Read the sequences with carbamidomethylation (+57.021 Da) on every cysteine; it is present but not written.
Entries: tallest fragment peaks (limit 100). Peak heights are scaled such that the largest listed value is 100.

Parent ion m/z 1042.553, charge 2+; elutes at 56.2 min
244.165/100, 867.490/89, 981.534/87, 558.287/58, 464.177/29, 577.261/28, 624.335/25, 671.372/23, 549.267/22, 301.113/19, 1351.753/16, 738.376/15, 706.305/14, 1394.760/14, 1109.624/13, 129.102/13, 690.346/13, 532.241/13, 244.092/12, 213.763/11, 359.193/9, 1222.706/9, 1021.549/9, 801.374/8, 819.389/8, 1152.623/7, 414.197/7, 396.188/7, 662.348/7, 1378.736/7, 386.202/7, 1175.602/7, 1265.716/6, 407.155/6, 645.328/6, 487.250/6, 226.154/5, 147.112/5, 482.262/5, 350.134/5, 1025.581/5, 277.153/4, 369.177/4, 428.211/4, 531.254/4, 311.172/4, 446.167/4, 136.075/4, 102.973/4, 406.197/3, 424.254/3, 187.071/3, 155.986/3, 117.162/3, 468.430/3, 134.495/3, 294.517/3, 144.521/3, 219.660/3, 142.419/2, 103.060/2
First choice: IGGGEYIELK[Carbamyl]NPVIAQDPK (highly likely)
PTMs: carbamylation on K10; Theoretical neutral mass: 2083.0950 Da; Backbone bonds with an ion: 12 of 18; Source protein: Titin (Ttn, A2ASS6); Species: Mus musculus
Fragment assignments: 147.112: y1, 244.165: y2, 359.193: y3, 487.250: y4, 558.287: y5, 671.372: y6, 867.490: y8, 981.534: y9, 1265.716: y11, 1394.760: y12, 414.197: b5, 577.261: b6, 690.346: b7, 819.389: b8, 129.102: y1-H2O, 226.154: y2-H2O, 482.262: y9-H2O 2+, 396.188: b5-H2O, 801.374: b8-H2O, 386.202: a5, 549.267: a6, 662.348: a7, 187.071: int(GE), 244.092: int(QD), 277.153: int(YI), 301.113: int(GGGE), 311.172: int(NPV), 350.134: int(GEY), 406.197: int(EYI), 407.155: int(GGEY), 424.254: int(NPVI), 428.211: int(IAQD), 624.335: int(PVIAQD), 136.075: imm(Y)

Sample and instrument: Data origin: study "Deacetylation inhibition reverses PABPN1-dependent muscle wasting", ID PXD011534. The specimen is from Mus musculus. The study asks how reduced PABPN1 levels cause muscle wasting by comparing proteome and acetylome of mouse muscles expressing shRNA against PABPN1 with control muscles. Acetylated peptides were enriched with anti-acetyl-lysine beads and analysed alongside total proteomes. Sample conditions: genotype: PABPN1 knockdown (shRNA); extract: acetyl-lysine peptide enrichment. Digestion of the proteins employed trypsin. Analysis was carried out on Q Exactive.